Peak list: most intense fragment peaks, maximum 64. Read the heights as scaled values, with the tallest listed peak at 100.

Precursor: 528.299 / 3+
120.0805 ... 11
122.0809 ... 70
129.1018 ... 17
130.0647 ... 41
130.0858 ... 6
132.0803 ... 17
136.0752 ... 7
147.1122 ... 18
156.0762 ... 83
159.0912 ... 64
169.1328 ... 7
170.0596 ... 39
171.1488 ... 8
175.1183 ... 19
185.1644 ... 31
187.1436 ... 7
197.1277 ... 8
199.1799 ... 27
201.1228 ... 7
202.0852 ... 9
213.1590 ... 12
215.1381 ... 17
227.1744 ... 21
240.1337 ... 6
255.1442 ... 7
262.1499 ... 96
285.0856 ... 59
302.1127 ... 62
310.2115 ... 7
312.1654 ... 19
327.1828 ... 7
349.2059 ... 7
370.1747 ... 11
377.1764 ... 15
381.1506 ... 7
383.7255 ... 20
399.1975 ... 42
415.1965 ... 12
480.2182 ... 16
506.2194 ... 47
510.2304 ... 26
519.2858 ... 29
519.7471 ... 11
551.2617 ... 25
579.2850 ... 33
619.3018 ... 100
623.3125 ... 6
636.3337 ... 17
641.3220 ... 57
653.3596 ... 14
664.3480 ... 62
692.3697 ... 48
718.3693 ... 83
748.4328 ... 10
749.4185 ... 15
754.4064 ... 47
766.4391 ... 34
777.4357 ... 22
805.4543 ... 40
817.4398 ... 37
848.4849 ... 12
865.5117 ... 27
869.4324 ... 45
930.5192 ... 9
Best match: QKAEPVLVVLEDSR
Certainty: 99%
PTMs: none
Formula: C69H119N19O23
Theoretical neutral mass: 1581.8726 Da
Neutral mass: 1581.875 Da
Labelled peaks:
b2-H2O^2	120.0805
y1	175.1183
b2-NH3	240.1337
y2	262.1499
internal PVL	310.2115
b6^2	327.1828
y3	377.1764
b7^2	383.7255
y4	506.2194
y5	619.3018
b6-NH3	636.3337
b6	653.3596
y6	718.3693
b7-H2O	748.4328
b7-NH3	749.4185
b7	766.4391
y7	817.4398
b8-NH3	848.4849
b8	865.5117
y8	930.5192

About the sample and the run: The sample analysed here came from Arabidopsis thaliana. Soluble leaf proteins immunoprecipitated with anti-YFP µMACS beads; TCA precipitation, microwave trypsin digestion, optional Phoenix cleanup; nanoAcquity C18 90-min gradient, Q Exactive DDA top12 HCD; MaxQuant. Sample conditions: strain: Col-0; extract: anti-YFP co-immunoprecipitate. The digestion used trypsin. Instrument | Q Exactive. Fragment m/z values are singly charged equivalents where a charge could be assigned, and as recorded otherwise.